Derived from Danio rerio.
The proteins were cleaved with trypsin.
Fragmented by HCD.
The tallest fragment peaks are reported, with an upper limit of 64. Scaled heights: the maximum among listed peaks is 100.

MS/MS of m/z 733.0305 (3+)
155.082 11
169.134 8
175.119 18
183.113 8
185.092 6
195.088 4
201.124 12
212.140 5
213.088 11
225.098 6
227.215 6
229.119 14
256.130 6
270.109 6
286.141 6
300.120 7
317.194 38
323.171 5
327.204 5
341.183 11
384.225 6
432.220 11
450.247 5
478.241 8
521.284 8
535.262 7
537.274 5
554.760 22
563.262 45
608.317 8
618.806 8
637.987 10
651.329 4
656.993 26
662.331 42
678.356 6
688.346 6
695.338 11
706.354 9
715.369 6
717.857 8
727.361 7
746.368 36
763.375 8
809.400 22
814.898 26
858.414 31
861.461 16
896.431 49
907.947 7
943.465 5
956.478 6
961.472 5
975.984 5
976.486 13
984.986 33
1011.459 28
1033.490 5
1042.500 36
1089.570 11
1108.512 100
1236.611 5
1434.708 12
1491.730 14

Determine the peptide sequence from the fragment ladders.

Precursor m/z 733.0305, charge 3+, neutral mass 2196.070 Da.

y ladder, starting at 19.018 for water plus a proton, read from the C-terminus:
y1 175.119: +156.101 = R
y3 317.194: +142.075 = tentatively A + A
y4 432.220: +115.026 = D
y5 563.262: +131.042 = M
y6 662.331: +99.069 = V
y7 809.400: +147.069 = F
y8 896.431: +87.031 = S
y9 1011.459: +115.028 = D
y10 1108.512: +97.053 = P
y11 1236.611: +128.099 = K
y13 1434.708: +198.097 = a mass that would fit P + T
y14 1491.730: +57.022 = G
What is left from the last y ion to MH+: 705.35 = residues not identified by this step

b ions: N-terminus first, starting mass one proton (1.007):
b2 229.119: +228.112 = a mass that would fit D + L/I, or E + V, or M + P
b3 286.141: +57.022 = G
b ion 706.354: +420.213 = residues not identified by this step
b ion 763.375: +57.021 = G
b ion 961.472: +198.097 = a mass that would fit P + T
b ion 1089.570: +128.098 = K

What the steps support is [gap 228.112]G[gap 420.213]G[gap 198.097]KPDSFVMD[gap 142.075]R; they leave the rest open.

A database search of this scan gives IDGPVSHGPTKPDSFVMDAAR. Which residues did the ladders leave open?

The gap of 228.112 is ID, calculated 228.111.
The gap of 420.213 is PVSH, calculated 420.212.
The gap of 198.097 is PT, calculated 198.100.
The gap of 142.075 is AA, calculated 142.074.
The peptide's calculated mass is 2196.063 Da.

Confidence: firm
Peak assignments:
1108.512 y10
896.431 y8
563.262 y5
662.331 y6
317.194 y3
746.368 y14^2
1042.500 y20^2
984.986 y19^2
858.414 y16^2
1011.459 y9
814.898 y15^2
656.993 y19^3
554.760 y10^2
809.400 y7
175.119 y1
229.119 b2
1491.730 y14
201.124 a2
1434.708 y13
1089.570 b11
341.183 int KPD
213.088 int PD
432.220 y4
155.082 int GP
695.338 y20^3
637.987 y18^3
706.354 b7
717.857 y13^2
763.375 b8
478.241 int PVSHG
618.806 y11^2
727.361 precursor-17^3
300.120 int PDS
907.947 y17^2
956.478 y18^2
384.225 int GPTK
256.130 int GPT
678.356 a7
286.141 b3
185.092 int PD-28
225.098 int SH
688.346 b7-18
270.109 int DGP
327.204 int PTK
1033.490 y20-18^2
943.465 b10-18
1236.611 y11
975.984 y19-18^2
961.472 b10
651.329 b13^2
195.088 int HG